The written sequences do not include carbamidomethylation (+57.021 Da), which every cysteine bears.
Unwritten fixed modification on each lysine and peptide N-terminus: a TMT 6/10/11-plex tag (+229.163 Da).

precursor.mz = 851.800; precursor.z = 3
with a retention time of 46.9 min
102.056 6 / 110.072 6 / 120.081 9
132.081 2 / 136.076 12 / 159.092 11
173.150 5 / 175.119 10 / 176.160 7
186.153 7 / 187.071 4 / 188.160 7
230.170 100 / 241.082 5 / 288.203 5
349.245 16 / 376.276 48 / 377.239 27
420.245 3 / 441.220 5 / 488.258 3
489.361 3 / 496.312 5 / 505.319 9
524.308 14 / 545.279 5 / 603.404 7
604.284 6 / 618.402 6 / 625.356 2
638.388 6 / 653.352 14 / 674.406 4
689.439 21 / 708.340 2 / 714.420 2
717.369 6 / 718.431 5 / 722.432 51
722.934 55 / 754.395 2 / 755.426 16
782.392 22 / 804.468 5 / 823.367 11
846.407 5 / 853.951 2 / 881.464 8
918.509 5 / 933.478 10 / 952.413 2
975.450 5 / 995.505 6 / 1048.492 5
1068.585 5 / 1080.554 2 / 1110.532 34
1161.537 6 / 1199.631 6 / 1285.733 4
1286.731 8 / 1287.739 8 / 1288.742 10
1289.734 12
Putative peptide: FFEEVNDPAKNDALEK [confident, 99%]
Molecular formula: C107[13C]12H184N23[15N]3O35 | Calculated mass: 2552.3731 Da | Cleavages seen: 14 of 15 | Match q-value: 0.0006 | Protein match: Very long-chain specific acyl-CoA dehydrogenase, mitochondrial (Acadvl, P50544) | Protein's organism: Mus musculus | Neutral mass: 2552.378 Da
Labelled peaks:
  102.056 imm E
  120.081 imm F
  187.071 int. DA
  230.170 intact tag
  349.245 a_1
  376.276 y_1
  377.239 b_1
  496.312 a_2
  505.319 y_2
  524.308 b_2
  618.402 y_3
  625.356 a_3
  638.388 y_7(2+)
  653.352 b_3
  689.439 y_4
  722.432 y_9(2+)
  722.934 y_9(2+) iso1
  754.395 a_4
  755.426 int. PAKND
  782.392 b_4
  804.468 y_5
  881.464 b_5
  918.509 y_6
  995.505 b_6
  1080.554 b_15-H2O(2+)
  1110.532 b_7

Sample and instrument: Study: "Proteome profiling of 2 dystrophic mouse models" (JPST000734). The sample analysed here came from Mus musculus. The sample: strain: C57BL/6 background; material: tibialis anterior muscle; health: mixed: healthy and Duchenne muscular dystrophy models; time: 80 weeks of age; multiplexed genotypes: wild type, mdx, mdx52 (3 mice each); fraction: IEF fraction 09. Digestion of the proteins employed trypsin. Instrument = Q Exactive; fragmentation = HCD.